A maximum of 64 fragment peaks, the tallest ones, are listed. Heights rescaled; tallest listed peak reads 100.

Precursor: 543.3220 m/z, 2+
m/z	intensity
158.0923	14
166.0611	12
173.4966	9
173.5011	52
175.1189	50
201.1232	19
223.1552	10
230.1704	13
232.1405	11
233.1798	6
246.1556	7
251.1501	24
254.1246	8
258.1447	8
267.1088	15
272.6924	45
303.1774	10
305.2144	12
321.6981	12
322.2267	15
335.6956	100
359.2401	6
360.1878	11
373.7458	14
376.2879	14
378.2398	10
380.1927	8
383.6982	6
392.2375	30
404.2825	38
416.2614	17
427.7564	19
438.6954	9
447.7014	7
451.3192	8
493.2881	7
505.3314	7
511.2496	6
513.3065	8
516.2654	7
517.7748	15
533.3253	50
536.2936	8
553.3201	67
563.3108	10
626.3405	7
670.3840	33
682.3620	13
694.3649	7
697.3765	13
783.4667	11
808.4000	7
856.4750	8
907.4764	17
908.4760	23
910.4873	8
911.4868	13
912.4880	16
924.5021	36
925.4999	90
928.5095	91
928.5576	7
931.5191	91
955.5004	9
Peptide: (tmtpro)-VEHLAGR [firm]
Theoretical neutral mass: 1084.6314 Da; Backbone bonds with an ion: 6 of 6; Measured neutral mass: 1084.629 Da; Residues whose order the peaks leave open: none
Interpreted peaks:
158.0923: y1-NH3
175.1189: y1
232.1405: y2
303.1774: y3
305.2144: whole tag
376.2879: a1
380.1927: int(EHL)
392.2375: b4^2+
404.2825: b1
416.2614: y4
427.7564: b5^2+
505.3314: a2
533.3253: b2
536.2936: y5-NH3
553.3201: y5
670.3840: b3
682.3620: y6
783.4667: b4

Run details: This one is from Rattus norvegicus. Sample details: material: whole brain. The digest was prepared with trypsin. The mass spectrometer used was Orbitrap Fusion, with HCD as the fragmentation method.